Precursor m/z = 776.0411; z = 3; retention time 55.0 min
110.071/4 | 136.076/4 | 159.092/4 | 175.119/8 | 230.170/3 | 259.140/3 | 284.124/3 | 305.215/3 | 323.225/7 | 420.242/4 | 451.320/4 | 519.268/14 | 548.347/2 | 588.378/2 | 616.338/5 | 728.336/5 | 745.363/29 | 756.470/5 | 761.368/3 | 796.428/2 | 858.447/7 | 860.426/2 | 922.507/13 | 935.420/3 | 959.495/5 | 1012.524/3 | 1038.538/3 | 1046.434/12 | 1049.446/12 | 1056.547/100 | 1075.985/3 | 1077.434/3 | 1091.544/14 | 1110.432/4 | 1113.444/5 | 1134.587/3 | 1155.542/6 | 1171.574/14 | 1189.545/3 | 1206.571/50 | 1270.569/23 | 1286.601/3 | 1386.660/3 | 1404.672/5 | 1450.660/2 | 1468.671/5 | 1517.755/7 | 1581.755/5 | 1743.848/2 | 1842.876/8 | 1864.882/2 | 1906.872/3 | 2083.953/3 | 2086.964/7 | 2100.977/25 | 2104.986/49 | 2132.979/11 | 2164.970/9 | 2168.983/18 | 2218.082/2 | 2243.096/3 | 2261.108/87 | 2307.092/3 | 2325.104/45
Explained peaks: 136.076 immonium Y; 159.092 immonium W; 175.119 y1; 259.140 y2-NH3; 284.124 internal PEG; 305.215 tag ion; 420.242 b1; 519.268 y4; 548.347 a2; 616.338 b3-NH3; 728.336 y6-NH3; 745.363 y6; 858.447 y7; 860.426 b5-NH3; 959.495 y8; 1038.538 y9-H2O; 1056.547 y9; 1091.544 b7-CH4SO; 1155.542 b7; 1171.574 y10; 1206.571 b8-CH4SO; 1270.569 b8; 1286.601 y11; 1404.672 b10-CH4SO; 1450.660 b10-H2O; 1468.671 b10; 1517.755 b11-CH4SO; 1581.755 b11; 1743.848 b13-CH4SO; 1842.876 y16-CH4SO; 1864.882 b14; 1906.872 y16
Peptide call: (+304.21)-DRGPM(+15.99)YDDPTLPEGWTR
Conf.: almost certain, 99%
PTMs: a TMTpro tag on the N-terminus and oxidation on M5
Mass error: -0.2 ppm
Matched intensity: 49%
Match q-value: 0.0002
Protein: Methyl-CpG-binding protein 2 (Mecp2, Q00566)
Measured neutral mass: 2325.101 Da
Stretches of unproven order: R2-Y6, P12-E13, W15-T16

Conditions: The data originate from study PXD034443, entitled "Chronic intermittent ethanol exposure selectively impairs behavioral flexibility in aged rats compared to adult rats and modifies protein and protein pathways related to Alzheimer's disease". The biological source of the sample is Rattus norvegicus. Sample details: material: hippocampus; time: aged (70 weeks old at start); tmt mix: ethanol gavage and water gavage rats; fraction: 12. Digest: trypsin. Spectrometer: Q Exactive HF.